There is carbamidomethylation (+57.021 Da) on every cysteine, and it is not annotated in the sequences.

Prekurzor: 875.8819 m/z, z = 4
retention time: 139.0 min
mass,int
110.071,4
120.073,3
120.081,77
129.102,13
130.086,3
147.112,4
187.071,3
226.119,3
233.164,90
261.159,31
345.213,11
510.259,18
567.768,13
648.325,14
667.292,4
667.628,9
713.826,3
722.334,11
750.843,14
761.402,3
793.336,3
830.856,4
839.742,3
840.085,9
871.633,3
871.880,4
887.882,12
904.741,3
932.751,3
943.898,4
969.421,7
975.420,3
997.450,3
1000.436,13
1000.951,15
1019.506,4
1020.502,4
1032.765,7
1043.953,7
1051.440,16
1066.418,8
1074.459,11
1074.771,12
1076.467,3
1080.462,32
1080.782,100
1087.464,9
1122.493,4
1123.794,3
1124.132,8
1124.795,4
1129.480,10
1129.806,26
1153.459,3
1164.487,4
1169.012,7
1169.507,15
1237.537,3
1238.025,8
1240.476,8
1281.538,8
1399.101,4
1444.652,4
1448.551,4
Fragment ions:
  147.112 y1 +K
  345.213 y3 +PT
  1019.506 y8
  510.259 y8^2
  567.768 y9^2 +D
  722.334 y12^2 +PPD
  750.843 y13^2 +G
  830.856 y14^2 +C
  887.882 y15^2 +N
  1000.436 y17^2 +PQ
  667.292 y17^3
  1043.953 y18^2 +S
  1087.464 y19^2 +S
  1169.012 y20^2 +Y
  1237.537 y21^2 +H
  1051.440 y28^3
  1080.462 y29^3 +S
  1129.480 y30^3 +F
  261.159 b2 +IF
  129.102 y1-18
  130.086 y1-17
  713.826 y12-17^2
  233.164 a2
  226.119 internal PQ
  110.071 imm. H
  120.081 imm. F
  667.628 y17^3 iso1
  1020.502 y8 iso1
  1129.806 y30^3 iso1
  1169.507 y20^2 iso1
Possible sequences:
- IFSGGDQSFSHYSSPQNCGPPDDFRCPNPTK isolated at M+1 (55%)
- IFSGGDQ(deam)SFSHYSSPQNCGPPDDFRCPNPTK (30%)
A deamidated peptide is hard to tell from a heavier isotope of the unmodified one.
Precursor neutral mass: 3499.498 Da (M+1 peak)

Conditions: Organism: Homo sapiens. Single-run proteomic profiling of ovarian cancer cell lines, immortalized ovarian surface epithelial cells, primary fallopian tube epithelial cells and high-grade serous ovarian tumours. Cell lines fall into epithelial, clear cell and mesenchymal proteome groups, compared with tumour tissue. Recorded for this sample: material: cell line; strain: OVCA433. The protease used was trypsin. The method of fragmentation was HCD.